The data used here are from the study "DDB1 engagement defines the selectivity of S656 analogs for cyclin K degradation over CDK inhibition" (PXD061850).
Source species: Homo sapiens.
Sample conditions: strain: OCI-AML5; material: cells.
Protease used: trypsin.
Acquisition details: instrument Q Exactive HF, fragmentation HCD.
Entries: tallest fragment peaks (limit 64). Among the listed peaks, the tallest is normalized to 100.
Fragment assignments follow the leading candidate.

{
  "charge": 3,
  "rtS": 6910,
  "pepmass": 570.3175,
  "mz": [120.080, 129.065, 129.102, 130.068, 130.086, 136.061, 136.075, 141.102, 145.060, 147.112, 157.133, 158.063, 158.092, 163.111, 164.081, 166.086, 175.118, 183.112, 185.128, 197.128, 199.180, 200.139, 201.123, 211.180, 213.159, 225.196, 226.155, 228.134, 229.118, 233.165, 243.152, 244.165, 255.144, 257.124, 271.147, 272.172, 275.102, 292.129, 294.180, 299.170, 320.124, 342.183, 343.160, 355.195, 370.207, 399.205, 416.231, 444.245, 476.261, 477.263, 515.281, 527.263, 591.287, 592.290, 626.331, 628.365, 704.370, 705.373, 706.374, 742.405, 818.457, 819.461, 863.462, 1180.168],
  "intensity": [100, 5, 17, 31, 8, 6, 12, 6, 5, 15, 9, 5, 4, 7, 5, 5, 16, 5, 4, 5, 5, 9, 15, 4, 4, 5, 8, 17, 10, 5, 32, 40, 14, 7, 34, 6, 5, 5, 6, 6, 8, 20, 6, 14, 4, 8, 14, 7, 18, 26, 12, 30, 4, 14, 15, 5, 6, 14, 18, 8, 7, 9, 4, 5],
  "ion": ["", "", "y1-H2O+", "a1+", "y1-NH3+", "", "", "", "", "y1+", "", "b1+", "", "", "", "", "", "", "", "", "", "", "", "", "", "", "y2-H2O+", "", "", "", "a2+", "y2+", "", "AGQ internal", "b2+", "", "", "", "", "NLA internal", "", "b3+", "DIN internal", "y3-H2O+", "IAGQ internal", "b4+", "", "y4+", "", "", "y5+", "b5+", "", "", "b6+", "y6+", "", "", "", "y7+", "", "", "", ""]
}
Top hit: [Delta:H(2)C(2)]-MIAGQVLDINLAAEPK 0.90
Modified residues: an acetaldehyde adduct on the N-terminus; Calculated mass: 1707.9229 Da; Precursor mass error: +4.5 ppm; Cleavages seen: 12 of 15; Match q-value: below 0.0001; Observed mass: 1707.931 Da; Residues whose order the peaks leave open: L7-I9, A13-E14